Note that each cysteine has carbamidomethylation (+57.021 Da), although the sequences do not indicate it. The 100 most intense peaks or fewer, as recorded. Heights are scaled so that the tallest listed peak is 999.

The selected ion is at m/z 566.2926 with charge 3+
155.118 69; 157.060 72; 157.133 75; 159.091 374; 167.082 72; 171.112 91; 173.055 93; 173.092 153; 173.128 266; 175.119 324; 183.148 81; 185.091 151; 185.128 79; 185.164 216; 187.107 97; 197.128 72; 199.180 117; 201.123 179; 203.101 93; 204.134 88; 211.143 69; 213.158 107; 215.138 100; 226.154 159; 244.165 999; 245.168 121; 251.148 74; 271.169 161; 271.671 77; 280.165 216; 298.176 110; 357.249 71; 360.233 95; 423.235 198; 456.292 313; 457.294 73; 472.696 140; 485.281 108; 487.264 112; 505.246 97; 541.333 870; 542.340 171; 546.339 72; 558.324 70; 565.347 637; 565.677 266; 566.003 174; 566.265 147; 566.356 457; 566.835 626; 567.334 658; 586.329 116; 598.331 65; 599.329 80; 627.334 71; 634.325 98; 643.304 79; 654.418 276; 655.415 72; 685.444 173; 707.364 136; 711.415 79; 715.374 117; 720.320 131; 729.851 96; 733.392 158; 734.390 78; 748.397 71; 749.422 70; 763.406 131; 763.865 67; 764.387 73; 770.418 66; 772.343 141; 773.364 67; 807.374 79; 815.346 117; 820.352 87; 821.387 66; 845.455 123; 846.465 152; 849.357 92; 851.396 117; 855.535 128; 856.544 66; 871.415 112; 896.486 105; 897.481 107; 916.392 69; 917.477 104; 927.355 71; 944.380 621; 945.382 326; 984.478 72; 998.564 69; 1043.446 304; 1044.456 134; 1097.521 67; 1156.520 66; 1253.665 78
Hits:
- GDWDRANEVLPSIPK [99%]
Mods: none; Formula: C75H117N21O24; Precursor error: -1.2 ppm; Bonds covered: 7 of 14; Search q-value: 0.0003; Observed mass: 1695.856 Da; Order not shown by the fragments: G1-D2, W3-N7, P11-S12, P14-K15
Labelled peaks: 244.165 y2, 541.333 y5, 944.380 b8, 159.091 imm(W), 945.382 b8+i, 1043.446 b9, 654.418 y6, 280.165 LPS-H2O internal, 542.340 y5+i, 271.169 y5^2, 226.154 y2-H2O, 472.696 b8^2, 1044.456 b9+i, 245.168 y2+i, 815.346 b7, 298.176 LPS internal, 173.055 b2, 271.671 y5^2+i, 357.249 y3, 927.355 b8-NH3, 916.392 a8, 1156.520 b10

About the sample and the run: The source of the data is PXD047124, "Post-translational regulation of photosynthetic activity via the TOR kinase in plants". The biological source of the sample is Nicotiana benthamiana. Recorded for this sample: material: leaf; treatment: vehicle (DMSO). Proteolysis: trypsin. Data were collected with HCD fragmentation on Q Exactive.